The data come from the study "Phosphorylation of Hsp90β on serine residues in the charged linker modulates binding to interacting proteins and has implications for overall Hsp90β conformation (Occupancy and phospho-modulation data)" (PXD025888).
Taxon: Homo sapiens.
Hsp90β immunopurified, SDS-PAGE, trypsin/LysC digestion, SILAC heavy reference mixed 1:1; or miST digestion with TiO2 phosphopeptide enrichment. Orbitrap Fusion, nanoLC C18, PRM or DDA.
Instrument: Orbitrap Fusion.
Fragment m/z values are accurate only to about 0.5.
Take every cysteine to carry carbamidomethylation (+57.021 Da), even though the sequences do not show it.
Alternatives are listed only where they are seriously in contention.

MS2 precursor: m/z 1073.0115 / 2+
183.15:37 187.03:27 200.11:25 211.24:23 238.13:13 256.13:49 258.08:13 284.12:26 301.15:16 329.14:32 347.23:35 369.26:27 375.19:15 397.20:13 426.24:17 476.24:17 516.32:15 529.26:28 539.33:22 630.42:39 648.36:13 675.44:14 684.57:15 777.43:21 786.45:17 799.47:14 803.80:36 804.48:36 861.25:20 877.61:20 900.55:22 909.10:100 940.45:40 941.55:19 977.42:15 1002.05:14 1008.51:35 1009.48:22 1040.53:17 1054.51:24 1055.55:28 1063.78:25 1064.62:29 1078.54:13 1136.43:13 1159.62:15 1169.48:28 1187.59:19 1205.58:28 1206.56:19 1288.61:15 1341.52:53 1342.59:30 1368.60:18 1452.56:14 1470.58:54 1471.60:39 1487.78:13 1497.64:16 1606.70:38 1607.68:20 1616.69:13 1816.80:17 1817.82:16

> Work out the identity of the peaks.
b3: 200.11
y2-H2O: 238.13
y2: 256.13
a4: 301.15
b4: 329.14
y3: 369.26
b5: 426.24
y4: 529.26
b6: 539.33
y5: 630.42
b7: 675.44
y6: 777.43
b8-H2O: 786.45
y13^2: 803.80
b8: 804.48
y15^2: 909.10
y7: 940.45
y7 isotope: 941.55
y17^2: 1002.05
y8: 1055.55
y9: 1169.48
b12-H2O: 1187.59
b12: 1205.58
b12 isotope: 1206.56
y11: 1341.52
y11 isotope: 1342.59
b13: 1368.60
y12-H2O: 1452.56
y12: 1470.58
y12 isotope: 1471.60
b14-H2O: 1497.64
y13: 1606.70
y13 isotope: 1607.68
b15: 1616.69
y15: 1816.80
y15 isotope: 1817.82

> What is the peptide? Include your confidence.
1. AAGEPIK[Label:13C(6)15N(2)]EGDNDYFTCITK[Label:13C(6)15N(2)] (0.99)